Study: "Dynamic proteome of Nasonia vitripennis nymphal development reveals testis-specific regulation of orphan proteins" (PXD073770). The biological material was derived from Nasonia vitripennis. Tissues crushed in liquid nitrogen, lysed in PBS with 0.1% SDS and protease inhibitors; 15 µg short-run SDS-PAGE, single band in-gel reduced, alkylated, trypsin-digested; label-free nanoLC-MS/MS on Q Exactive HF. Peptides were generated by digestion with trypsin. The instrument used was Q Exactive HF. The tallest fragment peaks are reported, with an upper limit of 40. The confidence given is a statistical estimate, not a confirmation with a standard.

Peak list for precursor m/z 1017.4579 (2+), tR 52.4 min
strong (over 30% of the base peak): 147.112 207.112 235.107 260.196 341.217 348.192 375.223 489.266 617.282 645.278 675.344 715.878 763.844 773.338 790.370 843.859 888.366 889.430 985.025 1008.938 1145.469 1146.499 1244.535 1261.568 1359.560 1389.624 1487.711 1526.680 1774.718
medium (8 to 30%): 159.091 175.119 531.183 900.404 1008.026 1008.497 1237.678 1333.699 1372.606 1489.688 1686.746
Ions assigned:
675.344	y5
260.196	y2
1359.560	b11
790.370	y6
1244.535	b10
773.338	b6
888.366	b7
235.107	b2
1261.568	y10
1145.469	b9
489.266	y4
147.112	y1
1526.680	y12
1389.624	y11
843.859	y13 2+
1774.718	b14
1008.938	precursor-NH3 2+
645.278	b5
617.282	a5
207.112	a2
763.844	y12 2+
375.223	y3
348.192	b3
159.091	W immonium
1372.606	y11-NH3
900.404	y14 2+
531.183	internal-DWND
Shortlist:
* AYIC(cam)HQDQEVDWNDLK (confidence 99%)
Modified residues: carbamidomethylation on C4 | Chemical formula: C88H128N24O30S | Calculated mass: 2032.8949 Da | Mass error: +3.1 ppm | Matched intensity: 75% | Bonds covered: 13 of 15 | Source protein: pyridoxal 5'-phosphate synthase (100678935, A0A7M7QIQ2) | Taxon: Nasonia vitripennis | Precursor neutral mass: 2032.901 Da